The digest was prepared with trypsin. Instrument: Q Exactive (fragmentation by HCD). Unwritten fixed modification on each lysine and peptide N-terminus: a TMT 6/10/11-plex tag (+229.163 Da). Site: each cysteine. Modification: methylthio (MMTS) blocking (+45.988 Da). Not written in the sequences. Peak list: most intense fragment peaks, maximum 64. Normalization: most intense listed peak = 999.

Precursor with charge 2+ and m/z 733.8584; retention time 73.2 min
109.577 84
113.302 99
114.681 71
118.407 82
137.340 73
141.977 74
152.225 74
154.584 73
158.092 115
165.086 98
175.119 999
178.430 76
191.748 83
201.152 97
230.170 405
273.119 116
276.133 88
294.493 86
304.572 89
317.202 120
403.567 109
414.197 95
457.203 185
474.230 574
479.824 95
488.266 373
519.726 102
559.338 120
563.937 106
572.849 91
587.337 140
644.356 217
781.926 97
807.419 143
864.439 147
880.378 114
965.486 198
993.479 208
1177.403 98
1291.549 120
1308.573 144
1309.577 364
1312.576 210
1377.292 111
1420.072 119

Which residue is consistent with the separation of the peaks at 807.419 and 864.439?
Difference 57.020, in line with glycine (G) (residue mass 57.021).

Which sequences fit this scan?
SGNVGYGEPSDR, near certain

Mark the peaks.
175.119: y1, 474.230: y4, 880.378: y8, 317.202: b1, 488.266: b3, 587.337: b4, 644.356: b5, 807.419: b6, 864.439: b7, 993.479: b8, 158.092: y1-NH3, 273.119: y2-NH3, 457.203: y4-NH3, 559.338: a4, 965.486: a8, 230.170: cleaved tag

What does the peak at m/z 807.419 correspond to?
At m/z 807.419: b6, corresponding to the first 6 residues (SGNVGY), charge 1+.

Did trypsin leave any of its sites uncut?
None were missed.